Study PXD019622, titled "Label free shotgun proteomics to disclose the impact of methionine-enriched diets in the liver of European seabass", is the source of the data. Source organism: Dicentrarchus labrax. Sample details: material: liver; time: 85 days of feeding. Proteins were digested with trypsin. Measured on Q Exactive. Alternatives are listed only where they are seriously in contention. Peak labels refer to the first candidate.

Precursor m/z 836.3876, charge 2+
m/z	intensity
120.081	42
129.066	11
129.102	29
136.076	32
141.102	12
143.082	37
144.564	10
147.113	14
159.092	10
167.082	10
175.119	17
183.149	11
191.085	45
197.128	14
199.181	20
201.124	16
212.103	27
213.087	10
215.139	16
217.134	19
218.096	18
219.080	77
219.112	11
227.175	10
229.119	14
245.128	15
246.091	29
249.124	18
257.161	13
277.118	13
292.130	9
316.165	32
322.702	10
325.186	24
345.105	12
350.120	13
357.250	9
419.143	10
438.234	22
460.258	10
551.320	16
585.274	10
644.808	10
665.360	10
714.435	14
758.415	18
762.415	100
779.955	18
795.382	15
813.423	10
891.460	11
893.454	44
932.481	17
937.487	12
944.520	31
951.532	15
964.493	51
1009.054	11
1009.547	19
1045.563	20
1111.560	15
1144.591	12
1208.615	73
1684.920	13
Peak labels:
- y1, 147.11
- y3, 438.23
- y4, 551.32
- y5, 665.36
- y6, 762.42
- y7, 893.45
- y8, 964.49
- y9, 1111.56
- y10, 1208.62
- b2, 219.08
- b3, 350.12
- y1-H2O, 129.10
- y2-H2O, 257.16
- a2, 191.09
- int NP, 212.10
- int PF-CO, 217.13
- int MN-CO, 218.10
- int FA, 219.11
- int PF, 245.13
- int MN, 246.09
- int YQ, 292.13
- int PFA, 316.17
- int PNL, 325.19
- imm. F, 120.08
- imm. Y, 136.08
Peptide candidates:
1) SMMNPFAMPNLYQK - confident, 99%
Elemental formula: C74H114N18O20S3
Calculated mass: 1670.7619 Da
Precursor error: -0.7 ppm
Intensity explained: 58%
Taxon: Dicentrarchus labrax